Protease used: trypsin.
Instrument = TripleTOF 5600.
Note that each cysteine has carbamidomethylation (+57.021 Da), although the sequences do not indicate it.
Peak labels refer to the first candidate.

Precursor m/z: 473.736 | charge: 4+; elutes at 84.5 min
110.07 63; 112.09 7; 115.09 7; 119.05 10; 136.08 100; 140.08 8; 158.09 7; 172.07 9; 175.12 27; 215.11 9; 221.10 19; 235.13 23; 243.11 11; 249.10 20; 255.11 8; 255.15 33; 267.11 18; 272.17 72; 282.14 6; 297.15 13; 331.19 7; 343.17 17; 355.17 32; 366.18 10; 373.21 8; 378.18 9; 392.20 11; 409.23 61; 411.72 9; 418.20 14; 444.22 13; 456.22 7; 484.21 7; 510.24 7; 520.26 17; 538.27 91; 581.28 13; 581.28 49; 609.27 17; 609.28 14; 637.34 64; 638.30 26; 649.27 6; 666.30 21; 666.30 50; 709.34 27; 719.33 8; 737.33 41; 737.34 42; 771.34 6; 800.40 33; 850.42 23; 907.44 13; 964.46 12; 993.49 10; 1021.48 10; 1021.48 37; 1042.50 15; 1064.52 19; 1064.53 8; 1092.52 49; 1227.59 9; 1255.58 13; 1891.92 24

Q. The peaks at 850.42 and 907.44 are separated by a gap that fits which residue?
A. Taking the difference yields 57.02, in agreement with glycine (G), residue mass 57.02.

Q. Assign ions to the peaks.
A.
110.07  Imm-H
112.09  Imm-R-17
136.08  Imm-Y
158.09  y_1-17
172.07  internal GGG
175.12  y_1
243.11  internal GGGA
249.10  internal EH-18
255.15  y_2-17
267.11  internal EH
272.17  y_2
343.17  b_3
366.18  internal VEH
392.20  y_3-17
409.23  y_3
456.22  y_8-17^2
520.26  y_4-18
538.27  y_4
581.28  a_5
609.27  b_5
637.34  y_5
638.30  a_6
649.27  b_6-17
666.30  b_6
709.34  a_7
719.33  b_7-18
737.33  b_7
800.40  y_6
850.42  b_8
907.44  b_9
964.46  b_10
993.49  a_11
1021.48  b_11
1042.50  y_10
1064.52  a_12
1092.52  b_12
1227.59  a_13
1255.58  b_13
1891.92  parent

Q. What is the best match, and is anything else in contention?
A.
1. ADREHGALGGGAYVEHPR (prob. 0.99)

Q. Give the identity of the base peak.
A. m/z 136.08 is identified as Imm-Y, representing the immonium ion of tyrosine.

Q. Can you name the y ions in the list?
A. y1, y2, y3, y4, y5, y6 and y10.

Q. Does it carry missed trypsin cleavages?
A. 1, on the C-terminal side of R3.